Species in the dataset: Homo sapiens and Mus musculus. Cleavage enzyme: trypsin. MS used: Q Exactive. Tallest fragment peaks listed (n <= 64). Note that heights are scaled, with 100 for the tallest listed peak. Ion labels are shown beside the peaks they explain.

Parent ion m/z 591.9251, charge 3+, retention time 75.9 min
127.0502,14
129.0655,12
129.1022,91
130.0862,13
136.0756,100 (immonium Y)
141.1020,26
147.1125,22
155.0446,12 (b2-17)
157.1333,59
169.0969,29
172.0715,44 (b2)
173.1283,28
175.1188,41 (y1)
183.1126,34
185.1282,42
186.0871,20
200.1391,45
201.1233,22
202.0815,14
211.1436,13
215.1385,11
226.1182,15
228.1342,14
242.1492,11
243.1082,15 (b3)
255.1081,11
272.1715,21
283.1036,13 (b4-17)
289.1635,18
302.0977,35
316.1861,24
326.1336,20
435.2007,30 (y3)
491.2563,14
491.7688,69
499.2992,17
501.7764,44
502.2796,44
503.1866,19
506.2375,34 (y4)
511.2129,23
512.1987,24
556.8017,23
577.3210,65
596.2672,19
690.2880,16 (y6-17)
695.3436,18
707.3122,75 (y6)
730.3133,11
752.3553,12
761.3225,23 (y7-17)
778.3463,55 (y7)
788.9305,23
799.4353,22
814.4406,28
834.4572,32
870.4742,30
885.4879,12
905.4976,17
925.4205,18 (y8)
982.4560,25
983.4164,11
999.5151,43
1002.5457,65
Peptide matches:
1) GNAGQSNYGFANSAMER (99%)
Mods: none; Formula: C72H108N24O27S; Precursor mass error: -0.1 ppm; Matched intensity: 26%; Bond coverage: 8 of 16; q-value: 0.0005; Protein match: Fatty acid synthase (FASN, P49327); Location: 2027-2043; Neutral mass: 1772.753 Da
Likely co-fragmented peptide: QVDADLQPAGSLPHAPR, charge 3, m/z 591.31; its peaks: 228.13 is b2, 272.17 is y2, 577.32 is y5, 834.46 is y8, 905.50 is y9, 1002.55 is y10